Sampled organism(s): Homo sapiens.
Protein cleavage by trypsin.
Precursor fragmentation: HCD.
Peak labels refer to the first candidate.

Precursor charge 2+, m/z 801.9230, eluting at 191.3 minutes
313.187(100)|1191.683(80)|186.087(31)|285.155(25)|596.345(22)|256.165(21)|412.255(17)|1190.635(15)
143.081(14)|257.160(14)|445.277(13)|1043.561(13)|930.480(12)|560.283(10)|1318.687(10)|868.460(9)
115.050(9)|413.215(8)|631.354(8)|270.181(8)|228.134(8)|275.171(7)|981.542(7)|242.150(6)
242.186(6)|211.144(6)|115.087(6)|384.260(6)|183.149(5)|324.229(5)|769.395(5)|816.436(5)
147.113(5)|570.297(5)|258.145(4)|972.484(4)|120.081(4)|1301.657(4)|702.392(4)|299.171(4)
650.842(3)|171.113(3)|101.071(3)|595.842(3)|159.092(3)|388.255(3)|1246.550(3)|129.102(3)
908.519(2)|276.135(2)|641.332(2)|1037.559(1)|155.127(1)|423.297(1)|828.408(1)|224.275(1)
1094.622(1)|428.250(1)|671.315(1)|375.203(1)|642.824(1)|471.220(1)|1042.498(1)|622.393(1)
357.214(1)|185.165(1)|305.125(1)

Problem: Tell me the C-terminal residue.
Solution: The residue is lysine (K).

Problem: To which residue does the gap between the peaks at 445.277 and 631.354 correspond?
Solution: Subtraction gives 186.077, which matches the residue mass of tryptophan (W) (186.079).

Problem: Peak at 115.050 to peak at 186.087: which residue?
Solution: Gap 71.037: alanine (A), residue mass 71.037.

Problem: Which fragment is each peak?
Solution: 147.11 y1 +K, 275.17 y2 +Q, 388.26 y3 +I, 445.28 y4 +G, 631.35 y5 +W, 702.39 y6 +A, 816.44 y7 +N, 930.48 y8 +N, 1043.56 y9 +L, 1190.64 y10 +F, 1318.69 y11 +Q, 115.05 b1 +(carb)-A, 186.09 b2 +A, 285.16 b3 +V, 413.22 b4 +Q, 560.28 b5 +F, 972.48 b9, 129.10 y1-H2O, 258.15 y2-NH3, 428.25 y4-NH3, 1301.66 y11-NH3, 769.40 b7-H2O, 257.16 a3, 299.17 internal-AVQ, 375.20 internal-VQF, 101.07 Imm-Q, 120.08 Imm-F, 159.09 Imm-W

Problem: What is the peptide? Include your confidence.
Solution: (carb)-AAVQFLNNAWGIQK
Chance of being right: 99%

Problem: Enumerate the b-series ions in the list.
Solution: b1, b2, b3, b4, b5 and b9.

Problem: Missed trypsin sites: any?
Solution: No missed sites.

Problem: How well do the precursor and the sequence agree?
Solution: From the calculated m/z, 801.9230, an error of 0.0 ppm follows.

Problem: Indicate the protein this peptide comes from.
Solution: U3 small nucleolar RNA-associated protein NOL7 (NOL7, Q9UMY1), residues 224 to 237.